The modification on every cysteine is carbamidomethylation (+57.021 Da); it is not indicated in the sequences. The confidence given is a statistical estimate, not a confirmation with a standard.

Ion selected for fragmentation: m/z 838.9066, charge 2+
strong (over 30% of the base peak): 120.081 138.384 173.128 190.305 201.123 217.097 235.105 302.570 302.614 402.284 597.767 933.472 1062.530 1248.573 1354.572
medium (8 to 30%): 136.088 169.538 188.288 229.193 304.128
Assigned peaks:
402.284 y3
933.472 y7
1062.530 y8
1248.573 y10
201.123 b2
173.128 a2
Match: SLVEGEETWEDVRK
ID confidence: good
PTMs: none
Error: -4.0 ppm
Source protein: glycine--tRNA ligase (ASPBRDRAFT_58086, A0A1L9UB14)
Location: 632-645
Neutral mass: 1675.799 Da

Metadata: Species of origin: Aspergillus brasiliensis CBS 101740. Sample conditions: strain: CBS 101740; material: conidia; treatment: untreated control; dose: 0 J/cm2. Digested with trypsin. Mass spectrometer used: Q Exactive HF.